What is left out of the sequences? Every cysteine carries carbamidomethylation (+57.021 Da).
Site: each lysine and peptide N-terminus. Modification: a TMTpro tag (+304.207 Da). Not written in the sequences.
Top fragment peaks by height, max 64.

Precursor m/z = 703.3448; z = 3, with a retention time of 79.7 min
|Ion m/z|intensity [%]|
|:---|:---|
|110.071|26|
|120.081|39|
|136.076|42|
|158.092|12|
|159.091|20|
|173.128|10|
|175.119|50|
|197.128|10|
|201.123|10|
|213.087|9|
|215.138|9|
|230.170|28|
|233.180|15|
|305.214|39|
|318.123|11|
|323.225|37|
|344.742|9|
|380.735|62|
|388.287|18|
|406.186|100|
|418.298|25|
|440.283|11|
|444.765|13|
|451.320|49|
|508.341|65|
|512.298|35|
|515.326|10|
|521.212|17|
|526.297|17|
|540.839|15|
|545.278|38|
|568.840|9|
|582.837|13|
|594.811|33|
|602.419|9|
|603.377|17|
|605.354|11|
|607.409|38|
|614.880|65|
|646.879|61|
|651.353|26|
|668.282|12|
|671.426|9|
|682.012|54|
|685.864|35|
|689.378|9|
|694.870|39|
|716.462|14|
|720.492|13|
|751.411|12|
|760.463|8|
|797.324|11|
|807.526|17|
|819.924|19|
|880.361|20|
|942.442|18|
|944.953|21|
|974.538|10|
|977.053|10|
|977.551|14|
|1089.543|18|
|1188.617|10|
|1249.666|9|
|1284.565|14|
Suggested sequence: RALDQYLM(+15.99)EFN(+0.98)ACR (prob. 0.99)
Modified residues: oxidation on M8 and deamidation on N11
Monoisotopic mass: 2107.0151 Da
Intensity explained: 38%
Cleavages seen: 10 of 13
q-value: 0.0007
Observed mass: 2107.013 Da
Residues the ladder does not order: R1-L3, A12-C13
Peaks accounted for: 175.12 -> y(1); 406.19 -> y(3); 521.21 -> y(4); 668.28 -> y(5); 797.32 -> y(6); 323.23 -> b(3)^2; 760.46 -> b(4); 380.74 -> b(4)^2; 444.77 -> b(5)^2; 526.30 -> b(6)^2; 582.84 -> b(7)^2; 158.09 -> y(1)-17; 318.12 -> y(2)-17; 880.36 -> y(7)-64; 1284.57 -> y(10)-64; 515.33 -> b(2)-17; 682.01 -> parent-64^3; 120.08 -> F immonium; 136.08 -> Y immonium; 305.21 -> cleaved tag

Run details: The sample was prepared from Homo sapiens. Proteolysis: trypsin. Tandem mass spectra were obtained on Orbitrap Exploris 480 by means of HCD fragmentation.